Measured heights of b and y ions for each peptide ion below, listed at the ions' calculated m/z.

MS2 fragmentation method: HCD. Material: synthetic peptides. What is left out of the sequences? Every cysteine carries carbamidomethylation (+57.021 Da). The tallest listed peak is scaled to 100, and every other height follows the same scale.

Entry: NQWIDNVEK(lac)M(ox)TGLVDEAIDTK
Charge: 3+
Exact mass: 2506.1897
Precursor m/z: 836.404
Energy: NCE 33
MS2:
147.113:53 "y1"
243.109:100 "b2"
248.160:52 "y2"
363.187:43 "y3"
429.188:76 "b3"
476.271:26 "y4"
542.272:21 "b4"
547.309:38 "y5"
600.288:52 "b9²⁺"
676.351:28 "y6"
791.378:73 "y7"
890.447:59 "y8"
999.453:36 "b8"
1003.531:44 "y9"
1060.552:52 "y10"
1161.600:44 "y11"

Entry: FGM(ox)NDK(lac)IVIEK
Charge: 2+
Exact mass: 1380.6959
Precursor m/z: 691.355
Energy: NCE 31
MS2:
147.113:100 "y1"
205.097:36 "b2"
276.155:59 "y2"
352.133:20 "b3"
389.239:76 "y3"
391.163:6 "b6²⁺"
488.308:32 "y4"
515.793:2 "y8²⁺"
589.310:22 "y9²⁺"
601.392:17 "y5"
781.319:13 "b6"
801.508:19 "y6"
894.403:5 "b7"
916.535:25 "y7"
1030.578:25 "y8"
1177.613:6 "y9"
1234.635:3 "y10"

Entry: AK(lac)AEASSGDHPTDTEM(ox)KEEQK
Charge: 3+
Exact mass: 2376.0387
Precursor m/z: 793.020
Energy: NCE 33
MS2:
147.113:5 "y1"
272.160:78 "b2"
343.198:36 "b3"
472.240:7 "b4"
533.257:9 "y4"
744.835:9 "y12²⁺"
917.892:24 "y16²⁺"
953.410:22 "y17²⁺"
1017.931:23 "y18²⁺"
1053.450:100 "y19²⁺"
1153.504:8 "y9"
1153.508:8 "y20²⁺"
1351.605:22 "y11"

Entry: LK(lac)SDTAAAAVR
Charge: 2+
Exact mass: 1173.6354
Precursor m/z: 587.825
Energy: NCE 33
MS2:
175.119:8 "y1"
274.187:1 "y2"
314.207:17 "b2"
345.224:3 "y3"
380.198:1 "b7²⁺"
401.239:4 "b3"
416.262:4 "y4"
487.299:7 "y5"
516.266:1 "b4"
531.283:4 "y10²⁺"
558.336:8 "y6"
659.383:18 "y7"
688.351:1 "b6"
759.388:1 "b7"
774.410:15 "y8"
861.442:100 "y9"
1061.559:12 "y10"

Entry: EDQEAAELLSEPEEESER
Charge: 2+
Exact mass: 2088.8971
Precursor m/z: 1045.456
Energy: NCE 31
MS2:
175.119:15 "y1"
245.077:4 "b2"
304.162:4 "y2"
373.135:21 "b3"
391.194:11 "y3"
502.178:15 "b4"
520.236:8 "y4"
573.215:12 "b5"
644.252:29 "b6"
649.279:9 "y5"
773.295:30 "b7"
778.321:2 "y6"
875.374:98 "y7"
886.379:24 "b8"
999.463:9 "b9"
1004.417:35 "y8"
1086.495:2 "b10"
1091.449:100 "y9"
1204.533:61 "y10"
1215.538:1 "b11"
1317.617:36 "y11"
1446.659:23 "y12"
1517.697:13 "y13"
1588.734:11 "y14"
1717.776:1 "y15"

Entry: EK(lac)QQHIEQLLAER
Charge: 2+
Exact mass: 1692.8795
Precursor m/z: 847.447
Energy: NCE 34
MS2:
175.119:100 "y1"
304.162:27 "y2"
330.166:32 "b2"
375.199:33 "y3"
458.225:14 "b3"
488.283:18 "y4"
554.809:13 "y9²⁺"
601.367:18 "y5"
723.342:12 "b5"
729.425:19 "y6"
858.468:73 "y7"
971.552:60 "y8"
1108.611:80 "y9"
1236.670:26 "y10"
1364.728:23 "y11"

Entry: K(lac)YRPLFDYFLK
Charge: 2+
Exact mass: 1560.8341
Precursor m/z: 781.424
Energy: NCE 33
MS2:
147.113:31 "y1"
260.197:29 "y2"
364.187:2 "b2"
365.716:1 "b5²⁺"
407.265:9 "y3"
496.764:20 "b7²⁺"
520.288:10 "b3"
570.329:13 "y4"
578.295:8 "b8²⁺"
651.830:2 "b9²⁺"
685.356:2 "y5"
730.425:4 "b5"
832.424:3 "y6"
877.493:5 "b6"
945.508:2 "y7"
992.520:100 "b7"
1042.561:2 "y8"
1155.583:54 "b8"
1302.652:41 "b9"
1415.736:14 "b10"

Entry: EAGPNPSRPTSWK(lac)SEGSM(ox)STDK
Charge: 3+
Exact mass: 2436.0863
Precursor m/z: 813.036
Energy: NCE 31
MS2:
147.113:14 "y1"
201.087:5 "b2"
258.108:4 "b3"
262.140:8 "y2"
355.161:1 "b4"
363.187:7 "y3"
450.219:8 "y4"
469.204:5 "b5"
504.249:2 "b10²⁺"
566.257:4 "b6"
579.253:10 "y10²⁺"
597.255:1 "y5"
653.289:1 "b7"
684.287:3 "y6"
741.308:19 "y7"
809.390:9 "b8"
814.859:1 "y14²⁺"
870.351:20 "y8"
877.411:4 "b16²⁺"
936.426:7 "y16²⁺"
957.383:43 "y9"
984.952:100 "y17²⁺"
1007.490:2 "b10"
1041.974:13 "y18²⁺"
1090.500:2 "y19²⁺"
1094.522:4 "b11"
1119.011:6 "y20²⁺"
1154.529:1 "y21²⁺"
1157.499:4 "y10"
1280.602:6 "b12"
1343.578:3 "y11"
1480.718:1 "b13"
1628.711:1 "y14"

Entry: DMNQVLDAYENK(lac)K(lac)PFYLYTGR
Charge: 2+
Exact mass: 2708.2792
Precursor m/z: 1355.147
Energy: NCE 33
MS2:
175.119:19 "y1"
232.140:10 "y2"
247.075:12 "b2"
333.188:13 "y3"
361.118:11 "b3"
489.176:25 "b4"
496.251:18 "y4"
588.245:18 "b5"
609.336:19 "y5"
701.329:4 "b6"
772.399:16 "y6"
887.393:5 "b8"
1016.520:100 "y8"
1050.456:3 "b9"
1216.636:26 "y9"
1416.752:9 "y10"
1530.795:16 "y11"
1659.838:9 "y12"
1822.901:10 "y13"
1893.938:7 "y14"

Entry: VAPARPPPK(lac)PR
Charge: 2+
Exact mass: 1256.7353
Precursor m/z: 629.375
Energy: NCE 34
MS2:
171.113:23 "b2"
175.119:26 "y1"
272.172:8 "y2"
382.227:11 "y6²⁺"
495.304:36 "b5"
544.322:27 "y9²⁺"
569.341:3 "y4"
666.393:7 "y5"
763.446:100 "y6"
986.578:17 "b9"